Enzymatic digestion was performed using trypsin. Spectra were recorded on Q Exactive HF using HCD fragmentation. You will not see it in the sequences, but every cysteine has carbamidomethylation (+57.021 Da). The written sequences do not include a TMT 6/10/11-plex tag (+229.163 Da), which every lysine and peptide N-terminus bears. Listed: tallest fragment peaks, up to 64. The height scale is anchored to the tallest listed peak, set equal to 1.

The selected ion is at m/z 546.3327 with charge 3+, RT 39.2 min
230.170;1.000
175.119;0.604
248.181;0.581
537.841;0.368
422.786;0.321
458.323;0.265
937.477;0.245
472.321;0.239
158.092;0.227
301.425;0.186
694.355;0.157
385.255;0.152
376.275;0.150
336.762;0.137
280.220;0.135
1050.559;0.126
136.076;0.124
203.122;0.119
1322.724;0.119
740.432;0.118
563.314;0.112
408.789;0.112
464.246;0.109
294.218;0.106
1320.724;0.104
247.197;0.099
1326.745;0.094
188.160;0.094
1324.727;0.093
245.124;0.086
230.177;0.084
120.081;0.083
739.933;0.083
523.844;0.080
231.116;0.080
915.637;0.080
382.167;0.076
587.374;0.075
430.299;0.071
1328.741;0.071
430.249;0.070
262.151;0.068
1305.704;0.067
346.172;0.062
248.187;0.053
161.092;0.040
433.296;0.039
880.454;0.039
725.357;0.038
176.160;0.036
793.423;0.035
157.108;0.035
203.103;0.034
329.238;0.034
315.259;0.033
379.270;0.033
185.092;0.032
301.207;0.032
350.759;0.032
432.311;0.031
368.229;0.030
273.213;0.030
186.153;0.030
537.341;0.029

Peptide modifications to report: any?
No modification to report.

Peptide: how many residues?
It contains 11 residues.

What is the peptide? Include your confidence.
1. KIGSVMVTTSR (firm)

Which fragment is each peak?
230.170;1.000 whole tag
175.119;0.604 y1
248.181;0.581 none
537.841;0.368 b6(2+)
422.786;0.321 b4(2+)
458.323;0.265 none
937.477;0.245 y9
472.321;0.239 b5(2+)
158.092;0.227 y1-NH3
301.425;0.186 none
694.355;0.157 y6
385.255;0.152 none
376.275;0.150 none
336.762;0.137 none
280.220;0.135 none
1050.559;0.126 y10
136.076;0.124 none
203.122;0.119 none
1322.724;0.119 none
740.432;0.118 none
563.314;0.112 y5
408.789;0.112 none
464.246;0.109 y4
294.218;0.106 b1(2+)
1320.724;0.104 none
247.197;0.099 none
1326.745;0.094 none
188.160;0.094 none
1324.727;0.093 none
245.124;0.086 y2-NH3
230.177;0.084 none
120.081;0.083 none
739.933;0.083 none
523.844;0.080 none
231.116;0.080 none
915.637;0.080 none
382.167;0.076 none
587.374;0.075 b7(2+)
430.299;0.071 none
1328.741;0.071 none
430.249;0.070 none
262.151;0.068 y2
1305.704;0.067 none
346.172;0.062 y3-NH3
248.187;0.053 none
161.092;0.040 none
433.296;0.039 none
880.454;0.039 y8
725.357;0.038 none
176.160;0.036 none
793.423;0.035 y7
157.108;0.035 y1-H2O
203.103;0.034 none
329.238;0.034 none
315.259;0.033 none
379.270;0.033 b3(2+)
185.092;0.032 none
301.207;0.032 none
350.759;0.032 b2(2+)
432.311;0.031 none
368.229;0.030 none
273.213;0.030 none
186.153;0.030 none
537.341;0.029 none

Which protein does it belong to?
Late secretory pathway protein AVL9 homolog (Avl9, Q80U56), residues 592 to 602.